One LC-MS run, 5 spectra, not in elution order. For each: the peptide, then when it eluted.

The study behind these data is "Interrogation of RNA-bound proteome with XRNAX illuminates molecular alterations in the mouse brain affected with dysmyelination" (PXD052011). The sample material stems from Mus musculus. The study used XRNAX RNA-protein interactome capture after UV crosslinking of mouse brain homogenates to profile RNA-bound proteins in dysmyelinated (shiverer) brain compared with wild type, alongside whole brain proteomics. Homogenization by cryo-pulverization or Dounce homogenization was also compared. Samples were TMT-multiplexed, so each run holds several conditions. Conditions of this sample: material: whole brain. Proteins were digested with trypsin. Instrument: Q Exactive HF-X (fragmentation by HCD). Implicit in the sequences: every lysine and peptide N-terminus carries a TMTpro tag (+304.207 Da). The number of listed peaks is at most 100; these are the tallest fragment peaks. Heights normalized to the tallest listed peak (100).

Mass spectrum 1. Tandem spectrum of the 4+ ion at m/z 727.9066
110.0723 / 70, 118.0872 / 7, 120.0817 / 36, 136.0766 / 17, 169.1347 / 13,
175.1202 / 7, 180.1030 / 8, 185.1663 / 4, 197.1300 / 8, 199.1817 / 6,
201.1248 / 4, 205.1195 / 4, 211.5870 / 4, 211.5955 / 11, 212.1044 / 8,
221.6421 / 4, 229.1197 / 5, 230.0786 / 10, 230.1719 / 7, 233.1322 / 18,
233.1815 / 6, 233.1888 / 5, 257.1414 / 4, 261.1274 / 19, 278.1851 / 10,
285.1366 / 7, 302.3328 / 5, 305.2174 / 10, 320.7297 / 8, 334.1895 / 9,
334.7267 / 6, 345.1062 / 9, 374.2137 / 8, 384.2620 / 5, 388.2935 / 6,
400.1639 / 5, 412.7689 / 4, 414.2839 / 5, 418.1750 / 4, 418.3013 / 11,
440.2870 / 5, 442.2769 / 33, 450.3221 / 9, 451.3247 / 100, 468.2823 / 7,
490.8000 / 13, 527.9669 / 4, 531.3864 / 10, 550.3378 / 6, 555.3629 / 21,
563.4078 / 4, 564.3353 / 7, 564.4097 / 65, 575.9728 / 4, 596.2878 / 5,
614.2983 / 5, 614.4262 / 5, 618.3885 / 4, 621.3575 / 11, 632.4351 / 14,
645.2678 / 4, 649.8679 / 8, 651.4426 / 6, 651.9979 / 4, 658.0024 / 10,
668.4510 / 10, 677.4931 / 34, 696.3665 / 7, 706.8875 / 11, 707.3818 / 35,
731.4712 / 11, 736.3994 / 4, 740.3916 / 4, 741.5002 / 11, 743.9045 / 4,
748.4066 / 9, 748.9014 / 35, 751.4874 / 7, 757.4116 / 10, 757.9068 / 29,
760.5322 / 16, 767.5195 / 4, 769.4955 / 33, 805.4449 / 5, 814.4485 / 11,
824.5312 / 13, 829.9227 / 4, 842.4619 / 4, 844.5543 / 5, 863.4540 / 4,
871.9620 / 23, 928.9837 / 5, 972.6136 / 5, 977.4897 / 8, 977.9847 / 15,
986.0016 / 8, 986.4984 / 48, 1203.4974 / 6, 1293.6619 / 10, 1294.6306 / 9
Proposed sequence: IITHPNFNGN[Deamidated]TLDNDIM[Oxidation]LIK
Confidence: 90%
Could also be: IITHPNFN[Deamidated]GNTLDNDIM[Oxidation]LIK (5%)
Labelled peaks, taking the likeliest candidate: y1 +K = 451.3247, y2 +I = 564.4097, y3 +L = 677.4931, y4 +M[Oxidation] = 824.5312, y4²⁺ = 412.7689, b1 +I = 418.3013, b2 +I = 531.3864, b3 +T = 632.4351, b4 +H = 769.4955, b6²⁺ +PN = 490.8000, b7²⁺ +F = 564.3353, b8²⁺ +N = 621.3575, b9²⁺ +G = 649.8679, b10²⁺ +N[Deamidated] = 707.3818, b11²⁺ +T = 757.9068, b12²⁺ +L = 814.4485, b13²⁺ +D = 871.9620, b14²⁺ +N = 928.9837, b15²⁺ +D = 986.4984, y4-CH4SO = 760.5322, b3-H2O = 614.4262, b4-H2O = 751.4874, b11-H2O²⁺ = 748.9014, b12-H2O²⁺ = 805.4449, b13-NH3²⁺ = 863.4540, b15-H2O²⁺ = 977.4897, b15-NH3²⁺ = 977.9847, a4 = 741.5002, int(LD-CO) = 201.1248, int(PN) = 212.1044, int(LD) = 229.1197, int(DN) = 230.0786, int(IM[Oxidation]-CO) = 233.1322, int(IM[Oxidation]) = 261.1274, int(DND) = 345.1062, int(IM[Oxidation]L) = 374.2137, int(PNFNGN[Deamidated]) = 645.2678, imm(H) = 110.0723, imm(F) = 120.0817, whole tag = 305.2174
Elution time: 68.2 minutes

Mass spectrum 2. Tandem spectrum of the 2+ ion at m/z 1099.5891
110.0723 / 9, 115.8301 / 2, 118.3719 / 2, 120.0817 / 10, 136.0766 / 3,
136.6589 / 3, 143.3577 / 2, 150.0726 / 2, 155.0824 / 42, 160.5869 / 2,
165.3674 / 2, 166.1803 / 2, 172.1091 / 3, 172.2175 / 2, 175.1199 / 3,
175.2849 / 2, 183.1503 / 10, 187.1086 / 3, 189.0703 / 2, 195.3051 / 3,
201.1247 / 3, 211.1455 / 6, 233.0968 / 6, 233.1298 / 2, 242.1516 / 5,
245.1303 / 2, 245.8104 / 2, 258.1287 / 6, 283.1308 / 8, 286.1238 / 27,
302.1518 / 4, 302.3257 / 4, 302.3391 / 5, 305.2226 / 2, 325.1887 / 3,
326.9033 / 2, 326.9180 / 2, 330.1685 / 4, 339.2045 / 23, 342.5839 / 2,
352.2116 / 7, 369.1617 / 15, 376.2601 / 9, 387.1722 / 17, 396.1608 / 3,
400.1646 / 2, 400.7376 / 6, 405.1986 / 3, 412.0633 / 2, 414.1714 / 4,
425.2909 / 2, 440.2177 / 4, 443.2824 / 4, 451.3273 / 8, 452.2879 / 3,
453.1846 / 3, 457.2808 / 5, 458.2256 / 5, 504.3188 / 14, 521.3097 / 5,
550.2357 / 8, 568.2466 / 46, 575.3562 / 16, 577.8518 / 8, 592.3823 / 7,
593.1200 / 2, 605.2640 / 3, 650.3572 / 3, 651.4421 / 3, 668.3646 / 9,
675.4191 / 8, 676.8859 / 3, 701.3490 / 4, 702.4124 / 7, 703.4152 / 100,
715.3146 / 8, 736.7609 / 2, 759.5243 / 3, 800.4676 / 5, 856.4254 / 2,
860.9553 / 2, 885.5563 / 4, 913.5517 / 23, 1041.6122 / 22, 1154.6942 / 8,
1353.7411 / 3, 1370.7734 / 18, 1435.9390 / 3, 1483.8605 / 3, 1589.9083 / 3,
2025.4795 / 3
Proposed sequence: AQAQPIQLTDLFPGMTY
Confidence: 99%
Labelled peaks: y2 +TY = 283.1308, y3 +M = 414.1714, y5 +PG = 568.2466, y6 +F = 715.3146, b1 +A = 376.2601, b2 +Q = 504.3188, b3 +A = 575.3562, b4 +Q = 703.4152, b5 +P = 800.4676, b6 +I = 913.5517, b7 +Q = 1041.6122, b8 +L = 1154.6942, b10 +TD = 1370.7734, b11 +L = 1483.8605, y3-H2O = 396.1608, y4-H2O = 453.1846, y5-H2O = 550.2357, b10-NH3 = 1353.7411, a4 = 675.4191, a6 = 885.5563, int(PG) = 155.0824, int(PI-CO) = 183.1503, int(GM) = 189.0703, int(PI) = 211.1455, int(MT) = 233.0968, int(IQ) = 242.1516, int(FP) = 245.1303, int(PGM) = 286.1238, int(FPG) = 302.1518, int(LTD) = 330.1685, int(QPI) = 339.2045, int(PGMT) = 387.1722, int(PIQL) = 452.2879, int(QLTD) = 458.2256, int(PIQLTD) = 668.3646, imm(F) = 120.0817, imm(Y) = 136.0766
Elution time: 94.5 minutes

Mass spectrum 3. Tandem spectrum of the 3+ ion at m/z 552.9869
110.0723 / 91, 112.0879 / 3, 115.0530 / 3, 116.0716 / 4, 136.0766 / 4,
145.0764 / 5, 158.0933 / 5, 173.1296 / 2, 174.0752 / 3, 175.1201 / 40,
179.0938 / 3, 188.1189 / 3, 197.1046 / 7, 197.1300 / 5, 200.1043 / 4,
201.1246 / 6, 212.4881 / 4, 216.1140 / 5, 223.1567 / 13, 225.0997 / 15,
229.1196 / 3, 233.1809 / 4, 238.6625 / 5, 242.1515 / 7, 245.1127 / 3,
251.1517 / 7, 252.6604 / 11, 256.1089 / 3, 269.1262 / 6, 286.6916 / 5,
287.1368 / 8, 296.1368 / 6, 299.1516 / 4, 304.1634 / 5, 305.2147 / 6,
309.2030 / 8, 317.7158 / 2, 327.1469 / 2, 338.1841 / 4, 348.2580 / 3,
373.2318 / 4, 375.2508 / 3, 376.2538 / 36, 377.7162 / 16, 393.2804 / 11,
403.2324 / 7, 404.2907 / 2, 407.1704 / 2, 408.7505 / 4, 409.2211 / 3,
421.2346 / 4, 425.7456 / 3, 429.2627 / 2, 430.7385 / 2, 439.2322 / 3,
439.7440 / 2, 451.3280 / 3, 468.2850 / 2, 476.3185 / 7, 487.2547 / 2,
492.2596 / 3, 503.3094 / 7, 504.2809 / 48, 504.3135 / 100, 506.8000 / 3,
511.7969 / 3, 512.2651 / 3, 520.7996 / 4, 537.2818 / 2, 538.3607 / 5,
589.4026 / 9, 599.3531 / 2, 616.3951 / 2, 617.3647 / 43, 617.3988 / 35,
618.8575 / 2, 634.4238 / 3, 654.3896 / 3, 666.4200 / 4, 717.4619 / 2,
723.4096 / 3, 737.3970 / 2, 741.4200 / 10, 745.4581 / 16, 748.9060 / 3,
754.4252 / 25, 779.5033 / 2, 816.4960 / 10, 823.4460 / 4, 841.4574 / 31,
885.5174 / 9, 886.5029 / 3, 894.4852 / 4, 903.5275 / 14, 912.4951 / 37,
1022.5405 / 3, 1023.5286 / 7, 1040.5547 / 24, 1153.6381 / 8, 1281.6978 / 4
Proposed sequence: AQIQASHITVER
Confidence: 99%
Labelled peaks: y1 +R = 175.1201, y2 +E = 304.1634, y3 +V = 403.2324, y4 +T = 504.2809, y5 +I = 617.3647, y6 +H = 754.4252, y6²⁺ = 377.7162, y7 +S = 841.4574, y7²⁺ = 421.2346, y8 +A = 912.4951, y9 +Q = 1040.5547, y10 +I = 1153.6381, y11 +Q = 1281.6978, b1 +A = 376.2538, b2 +Q = 504.3135, b3 +I = 617.3988, b4 +Q = 745.4581, b5 +A = 816.4960, b6 +S = 903.5275, b7²⁺ +H = 520.7996, y1-NH3 = 158.0933, y2-NH3 = 287.1368, y4-NH3 = 487.2547, y5-H2O = 599.3531, y6-NH3 = 737.3970, y7-H2O = 823.4460, y8-H2O = 894.4852, y9-H2O = 1022.5405, y9-NH3 = 1023.5286, y9-NH3²⁺ = 512.2651, b6-H2O = 885.5174, b6-NH3 = 886.5029, b7-H2O²⁺ = 511.7969, b9-H2O²⁺ = 618.8575, a1 = 348.2580, a2 = 476.3185, a3 = 589.4026, a4 = 717.4619, int(TV-CO) = 173.1296, int(SH-CO) = 197.1046, int(QA) = 200.1043, int(TV) = 201.1246, int(HI-CO) = 223.1567, int(SH) = 225.0997, int(VE) = 229.1196, int(QI) = 242.1515, int(HI) = 251.1517, int(ASH) = 296.1368, int(SHI) = 338.1841, int(ASHI) = 409.2211, int(SHIT) = 439.2322, imm(H) = 110.0723, imm(R-NH3) = 112.0879, whole tag = 305.2147
Elution time: 35.9 minutes

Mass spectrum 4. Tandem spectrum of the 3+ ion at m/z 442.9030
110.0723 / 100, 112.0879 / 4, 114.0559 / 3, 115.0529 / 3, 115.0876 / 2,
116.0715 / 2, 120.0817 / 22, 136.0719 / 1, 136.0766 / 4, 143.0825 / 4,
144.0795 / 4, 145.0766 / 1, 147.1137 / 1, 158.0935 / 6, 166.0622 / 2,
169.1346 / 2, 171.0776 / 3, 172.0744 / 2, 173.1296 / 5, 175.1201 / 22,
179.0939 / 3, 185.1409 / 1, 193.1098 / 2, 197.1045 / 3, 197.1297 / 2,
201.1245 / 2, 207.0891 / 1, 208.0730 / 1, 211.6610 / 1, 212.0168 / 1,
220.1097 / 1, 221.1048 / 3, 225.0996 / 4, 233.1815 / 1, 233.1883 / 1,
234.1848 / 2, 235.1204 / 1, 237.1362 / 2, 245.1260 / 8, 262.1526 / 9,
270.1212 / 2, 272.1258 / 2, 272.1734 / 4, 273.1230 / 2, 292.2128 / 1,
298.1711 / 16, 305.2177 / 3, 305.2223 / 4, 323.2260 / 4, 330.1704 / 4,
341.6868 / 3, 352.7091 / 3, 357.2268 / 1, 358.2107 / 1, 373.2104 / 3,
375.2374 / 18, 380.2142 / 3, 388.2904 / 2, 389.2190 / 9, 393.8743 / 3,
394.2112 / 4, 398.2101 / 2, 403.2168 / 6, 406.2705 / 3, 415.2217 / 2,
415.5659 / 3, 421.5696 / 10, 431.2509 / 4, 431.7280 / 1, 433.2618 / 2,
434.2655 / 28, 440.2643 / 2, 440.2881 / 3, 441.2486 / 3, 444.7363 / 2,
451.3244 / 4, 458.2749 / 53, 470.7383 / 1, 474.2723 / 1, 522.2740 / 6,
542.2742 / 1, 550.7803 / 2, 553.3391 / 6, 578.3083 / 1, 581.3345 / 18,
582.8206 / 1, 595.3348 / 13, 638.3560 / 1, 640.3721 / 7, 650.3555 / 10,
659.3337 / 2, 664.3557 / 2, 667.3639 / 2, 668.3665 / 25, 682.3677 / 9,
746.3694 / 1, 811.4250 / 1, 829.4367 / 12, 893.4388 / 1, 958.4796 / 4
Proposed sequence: EFSHM[Oxidation]LSR
Confidence: 99%
Labelled peaks: y1 +R = 175.1201, y2 +S = 262.1526, y3 +L = 375.2374, y4 +M[Oxidation] = 522.2740, y5 +H = 659.3337, y5²⁺ = 330.1704, y6 +S = 746.3694, y7 +F = 893.4388, b1 +E = 434.2655, b2 +F = 581.3345, b3 +S = 668.3665, b4²⁺ +H = 403.2168, y1-NH3 = 158.0935, y2-NH3 = 245.1260, y3-H2O = 357.2268, y3-NH3 = 358.2107, y4-CH4SO = 458.2749, y5-CH4SO = 595.3348, y5-CH4SO²⁺ = 298.1711, y6-CH4SO = 682.3677, y7-CH4SO = 829.4367, b3-H2O = 650.3555, b4-H2O²⁺ = 394.2112, a1 = 406.2705, a2 = 553.3391, a3 = 640.3721, precursor-CH4SO³⁺ = 421.5696, int(LS-CO) = 173.1296, int(SH-CO) = 197.1045, int(LS) = 201.1245, int(SH-H2O) = 207.0891, int(SH) = 225.0996, imm(H) = 110.0723, imm(R-NH3) = 112.0879, imm(F) = 120.0817, whole tag = 305.2177
Elution time: 31.4 minutes

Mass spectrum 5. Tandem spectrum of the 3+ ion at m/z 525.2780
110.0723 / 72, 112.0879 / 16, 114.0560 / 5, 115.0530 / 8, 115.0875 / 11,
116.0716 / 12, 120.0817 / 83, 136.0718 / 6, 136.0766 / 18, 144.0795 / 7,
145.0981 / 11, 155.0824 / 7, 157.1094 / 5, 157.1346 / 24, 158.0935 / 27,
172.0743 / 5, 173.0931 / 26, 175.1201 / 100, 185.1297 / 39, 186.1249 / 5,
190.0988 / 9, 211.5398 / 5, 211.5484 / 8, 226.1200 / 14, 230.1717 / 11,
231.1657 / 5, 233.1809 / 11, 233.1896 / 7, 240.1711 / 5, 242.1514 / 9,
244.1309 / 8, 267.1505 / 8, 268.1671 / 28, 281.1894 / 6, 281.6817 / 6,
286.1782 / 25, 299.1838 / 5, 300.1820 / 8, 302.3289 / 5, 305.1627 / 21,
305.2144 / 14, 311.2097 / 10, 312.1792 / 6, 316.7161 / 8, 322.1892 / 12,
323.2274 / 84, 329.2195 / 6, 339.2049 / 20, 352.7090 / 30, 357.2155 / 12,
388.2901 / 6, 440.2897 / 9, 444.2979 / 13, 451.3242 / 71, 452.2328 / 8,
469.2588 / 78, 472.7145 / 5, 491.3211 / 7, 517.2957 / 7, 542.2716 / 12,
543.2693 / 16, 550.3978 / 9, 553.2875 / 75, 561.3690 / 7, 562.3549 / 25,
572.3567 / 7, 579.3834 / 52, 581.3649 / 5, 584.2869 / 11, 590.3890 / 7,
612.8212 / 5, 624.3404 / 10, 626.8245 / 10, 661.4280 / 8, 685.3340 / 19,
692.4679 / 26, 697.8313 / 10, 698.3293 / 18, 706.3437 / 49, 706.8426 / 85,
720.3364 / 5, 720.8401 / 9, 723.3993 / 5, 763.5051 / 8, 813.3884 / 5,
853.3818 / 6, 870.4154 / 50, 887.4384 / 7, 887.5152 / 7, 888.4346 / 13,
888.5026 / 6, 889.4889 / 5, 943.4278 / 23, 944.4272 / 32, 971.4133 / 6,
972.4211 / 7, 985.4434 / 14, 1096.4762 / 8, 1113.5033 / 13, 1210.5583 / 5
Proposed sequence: RQN[Deamidated]GQTDFFR
Confidence: 99%
Labelled peaks: y1 +R = 175.1201, y2 +F = 322.1892, y3 +F = 469.2588, y4 +D = 584.2869, y5 +T = 685.3340, y6 +Q = 813.3884, y7 +G = 870.4154, y8 +N[Deamidated] = 985.4434, y9 +Q = 1113.5033, b1²⁺ +R = 231.1657, b3²⁺ +QN[Deamidated] = 352.7090, b5 +GQ = 889.4889, b7²⁺ +TD = 553.2875, b8²⁺ +F = 626.8245, y1-H2O = 157.1094, y1-NH3 = 158.0935, y2-NH3 = 305.1627, y3-NH3 = 452.2328, y7-NH3 = 853.3818, y9-NH3 = 1096.4762, b2-NH3 = 572.3567, imm(R-NH3) = 112.0879, imm(F) = 120.0817, whole tag = 305.2144
Elution time: 37.1 minutes